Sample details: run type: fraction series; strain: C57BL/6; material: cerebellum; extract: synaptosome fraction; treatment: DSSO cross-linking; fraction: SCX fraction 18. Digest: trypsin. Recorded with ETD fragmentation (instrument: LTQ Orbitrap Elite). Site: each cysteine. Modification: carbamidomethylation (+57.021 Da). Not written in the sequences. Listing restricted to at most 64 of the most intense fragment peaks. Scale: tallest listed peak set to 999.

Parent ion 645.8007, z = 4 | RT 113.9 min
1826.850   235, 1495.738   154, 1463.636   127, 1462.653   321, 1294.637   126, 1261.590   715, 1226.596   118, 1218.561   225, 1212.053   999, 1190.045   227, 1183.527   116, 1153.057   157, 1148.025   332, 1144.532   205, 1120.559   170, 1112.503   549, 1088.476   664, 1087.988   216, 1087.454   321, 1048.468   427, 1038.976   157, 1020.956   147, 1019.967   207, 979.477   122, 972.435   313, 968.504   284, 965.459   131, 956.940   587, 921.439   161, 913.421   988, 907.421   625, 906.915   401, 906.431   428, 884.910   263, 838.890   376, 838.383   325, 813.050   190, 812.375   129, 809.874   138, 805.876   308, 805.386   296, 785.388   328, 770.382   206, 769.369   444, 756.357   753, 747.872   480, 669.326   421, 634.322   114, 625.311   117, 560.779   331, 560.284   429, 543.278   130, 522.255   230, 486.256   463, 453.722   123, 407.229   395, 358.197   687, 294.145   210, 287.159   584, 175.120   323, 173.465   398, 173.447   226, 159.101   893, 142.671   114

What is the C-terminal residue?
Arginine, i.e. R.

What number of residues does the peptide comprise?
Its length is 23 residues.

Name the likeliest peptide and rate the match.
EFIDFSDTDEVFRGHEPGQAAGR
Confidence in the match: 99%

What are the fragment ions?
159.101  z_1
175.120  y_1
287.159  z_3
294.145  c_2
358.197  z_4
407.229  c_3
453.722  z_9(2+)
486.256  z_5
522.255  c_4
543.278  z_6
560.284  z_11(2+)
669.326  c_5
747.872  z_14(2+)
756.357  c_6
769.369  z_8
770.382  z_8+1
785.388  y_8
805.386  z_15(2+)
809.874  c_13(2+)
812.375  z_22(3+)
838.383  c_14(2+)
838.890  c_14(2+) iso1
906.431  z_9
906.915  c_15(2+)
907.421  c_15(2+) iso1
913.421  z_17(2+)
956.940  z_18(2+)
972.435  c_8
979.477  y_10
1019.967  c_17(2+)
1048.468  c_18(2+)
1087.454  c_9
1087.988  z_20(2+)
1112.503  c_19(2+)
1120.559  z_11+1
1144.532  z_21(2+)
1148.025  c_20(2+)
1183.527  c_21(2+)
1212.053  c_22(2+)
1462.653  c_12
1495.738  z_14+1
1826.850  z_17+1